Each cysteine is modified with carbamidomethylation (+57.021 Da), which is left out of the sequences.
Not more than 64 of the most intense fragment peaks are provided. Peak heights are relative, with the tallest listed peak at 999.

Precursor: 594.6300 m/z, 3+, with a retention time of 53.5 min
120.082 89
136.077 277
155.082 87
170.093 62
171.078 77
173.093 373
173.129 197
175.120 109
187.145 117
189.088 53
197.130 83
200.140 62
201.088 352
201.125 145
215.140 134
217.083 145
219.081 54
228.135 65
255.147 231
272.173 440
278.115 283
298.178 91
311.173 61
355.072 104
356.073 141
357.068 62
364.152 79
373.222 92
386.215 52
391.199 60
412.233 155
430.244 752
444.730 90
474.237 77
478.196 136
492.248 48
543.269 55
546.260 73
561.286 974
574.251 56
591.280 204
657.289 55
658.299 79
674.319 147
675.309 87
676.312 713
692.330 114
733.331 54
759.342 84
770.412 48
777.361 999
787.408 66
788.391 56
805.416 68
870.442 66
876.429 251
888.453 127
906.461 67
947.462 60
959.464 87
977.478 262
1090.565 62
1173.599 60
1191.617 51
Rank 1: AEYNITLTVTDMGTPR
Assignment confidence: 0.45
Lower-ranked matches: AEYNITITVTDMGTPR (confidence 0.45)
The I/L forms fit the peaks equally well.
Neutral mass: 1780.868 Da
Peak annotations under the best match: 777.361 y7, 561.286 y5, 430.244 y4, 676.312 y6, 272.173 y2, 173.093 a2, 201.088 b2, 278.115 internal YN, 136.077 imm. Y, 977.478 y9, 876.429 y8, 255.147 y2-NH3, 591.280 b5, 173.129 internal TV-CO, 412.233 y4-H2O, 674.319 b6-H2O, 201.125 internal TV, 217.083 internal TD, 478.196 b4, 215.140 internal IT, 888.453 b8-H2O, 187.145 internal IT-CO, 692.330 b6, 175.120 y1, 373.222 y3, 959.464 y9-H2O, 675.309 b6-NH3, 197.130 internal IT-H2O, 658.299 y6-H2O, 364.152 b3, 805.416 b7, 906.461 b8, 787.408 b7-H2O, 228.135 internal NI, 200.140 internal NI-CO, 1090.565 y10, 391.199 internal YNI, 1173.599 y11-H2O, 788.391 b7-NH3, 574.251 b5-NH3, 543.269 y5-H2O, 189.088 internal TD-CO, 1191.617 y11, 492.248 internal YNIT

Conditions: organism=Homo sapiens. Enzyme: trypsin. Fragmented using HCD.